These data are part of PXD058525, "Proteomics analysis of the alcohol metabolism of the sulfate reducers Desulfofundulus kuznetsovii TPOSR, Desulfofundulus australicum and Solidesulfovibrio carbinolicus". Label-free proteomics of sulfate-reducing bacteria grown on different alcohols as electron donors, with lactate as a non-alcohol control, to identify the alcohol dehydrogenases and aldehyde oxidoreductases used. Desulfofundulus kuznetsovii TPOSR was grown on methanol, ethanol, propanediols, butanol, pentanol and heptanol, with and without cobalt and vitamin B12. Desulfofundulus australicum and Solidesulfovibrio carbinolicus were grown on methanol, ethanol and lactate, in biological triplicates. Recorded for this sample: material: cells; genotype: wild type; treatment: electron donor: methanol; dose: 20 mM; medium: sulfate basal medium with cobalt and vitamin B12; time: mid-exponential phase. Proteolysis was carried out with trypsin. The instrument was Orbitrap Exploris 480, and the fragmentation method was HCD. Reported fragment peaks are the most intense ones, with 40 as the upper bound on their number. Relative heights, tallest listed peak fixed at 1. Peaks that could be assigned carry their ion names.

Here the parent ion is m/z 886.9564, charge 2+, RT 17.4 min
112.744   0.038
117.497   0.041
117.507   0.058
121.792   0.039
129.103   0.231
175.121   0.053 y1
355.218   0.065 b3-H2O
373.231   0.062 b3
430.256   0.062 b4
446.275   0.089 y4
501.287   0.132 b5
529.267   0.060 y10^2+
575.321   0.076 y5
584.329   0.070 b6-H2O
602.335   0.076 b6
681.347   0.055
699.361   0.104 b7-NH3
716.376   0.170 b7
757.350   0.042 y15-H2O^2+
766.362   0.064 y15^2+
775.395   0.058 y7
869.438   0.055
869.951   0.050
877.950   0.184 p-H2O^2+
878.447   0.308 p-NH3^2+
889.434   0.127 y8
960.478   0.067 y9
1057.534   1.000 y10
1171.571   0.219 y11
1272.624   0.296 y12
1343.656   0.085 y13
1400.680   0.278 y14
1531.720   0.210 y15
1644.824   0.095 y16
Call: KLMGATNPANAEEGTIR
Certainty: confident
Competing matches: none in contention
Modified residues: none
Monoisotopic mass: 1771.8887 Da
Error: +5.4 ppm
Explained intensity: 88%
Bond coverage: 13 of 16
Neutral mass: 1771.898 Da
Order not fixed by the main ion series: A11-E12, G14-I16